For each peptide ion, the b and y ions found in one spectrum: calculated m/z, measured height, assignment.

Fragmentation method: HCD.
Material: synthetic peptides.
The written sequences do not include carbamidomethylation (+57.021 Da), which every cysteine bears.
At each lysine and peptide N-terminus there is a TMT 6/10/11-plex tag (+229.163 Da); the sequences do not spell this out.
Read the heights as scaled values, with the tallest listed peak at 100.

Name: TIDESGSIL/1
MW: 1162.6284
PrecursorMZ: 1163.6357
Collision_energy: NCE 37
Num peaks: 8
331.218 69 b1
444.302 21 b2
559.329 100 b3
688.371 33 b4
775.404 16 b5
832.425 21 b6
919.457 29 b7
1032.541 4 b8

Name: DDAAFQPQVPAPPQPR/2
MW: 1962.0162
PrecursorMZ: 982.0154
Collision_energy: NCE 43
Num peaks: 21
175.119 9 y1
272.172 22 y2
345.197 29 b1
400.230 1 y3
460.224 100 b2
497.283 7 y4
531.261 50 b3
594.336 28 y5
602.298 62 b4
665.373 3 y6
749.367 26 b5
762.426 26 y7
861.494 4 y8
877.425 25 b6
989.553 1 y9
1086.605 19 y10
1102.537 4 b8
1214.664 2 y11
1361.732 3 y12
1432.770 2 y13
1503.807 3 y14

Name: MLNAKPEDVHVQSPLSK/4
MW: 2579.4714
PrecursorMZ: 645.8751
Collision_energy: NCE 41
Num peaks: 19
337.226 2 y4²⁺
361.211 6 b1
376.276 10 y1
463.308 22 y2
474.295 3 b2
508.820 26 b5²⁺
531.966 3 b10³⁺
576.392 8 y3
588.338 4 b3
621.868 4 b7²⁺
659.375 3 b4
673.445 24 y4
679.381 100 b8²⁺
728.915 29 b9²⁺
760.477 12 y5
797.445 5 b10²⁺
888.535 4 y6
987.604 2 y7
1016.633 1 b5

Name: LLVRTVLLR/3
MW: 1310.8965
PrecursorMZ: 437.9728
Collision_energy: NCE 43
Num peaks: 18
175.119 100 y1
288.203 16 y2
301.205 2 y5²⁺
343.254 71 b1
356.258 20 b4²⁺
379.256 3 y6²⁺
401.287 31 y3
406.781 19 b5²⁺
428.790 5 y7²⁺
456.338 84 b2
485.332 10 y8²⁺
500.355 21 y4
512.858 15 b7²⁺
555.407 27 b3
601.403 30 y5
757.504 1 y6
812.556 1 b5
911.624 2 b6

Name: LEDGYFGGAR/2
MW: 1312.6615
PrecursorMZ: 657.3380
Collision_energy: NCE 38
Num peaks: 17
175.119 46 y1
246.156 3 y2
303.178 4 y3
343.254 23 b1
360.199 9 y4
472.297 17 b2
507.267 7 y5
587.324 58 b3
644.345 28 b4
670.331 4 y6
727.352 100 y7
807.409 42 b5
842.379 17 y8
954.477 10 b6
971.422 18 y9
1011.498 8 b7
1068.520 11 b8

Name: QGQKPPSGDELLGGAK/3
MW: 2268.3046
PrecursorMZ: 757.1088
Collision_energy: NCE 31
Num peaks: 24
358.229 26 b1
376.276 71 y1
447.313 14 y2
450.787 63 b4²⁺
504.334 26 y3
543.309 10 b3
561.356 94 y4
591.356 11 b7²⁺
619.867 11 b8²⁺
674.440 52 y5
677.380 100 b9²⁺
685.380 51 y12²⁺
741.901 98 b10²⁺
787.524 24 y6
798.443 87 b11²⁺
854.985 65 b12²⁺
883.496 28 b13²⁺
900.567 25 b4
912.007 13 b14²⁺
916.567 34 y7
947.525 12 b15²⁺
956.549 47 y15²⁺
1272.700 16 y11
1369.752 28 y12

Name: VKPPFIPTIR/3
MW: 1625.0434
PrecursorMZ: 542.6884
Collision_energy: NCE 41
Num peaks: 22
175.119 57 y1
243.655 1 y4²⁺
288.203 5 y2
329.239 35 b1
343.752 50 b2²⁺
389.251 3 y3
392.278 13 b3²⁺
422.258 2 y7²⁺
470.784 6 y8²⁺
486.303 41 y4
514.339 100 b5²⁺
570.881 53 b6²⁺
599.388 10 y5
619.407 3 b7²⁺
649.413 27 y9²⁺
669.931 8 b8²⁺
686.497 15 b2
726.473 2 b9²⁺
746.456 8 y6
843.509 27 y7
940.561 67 y8
1027.670 5 b5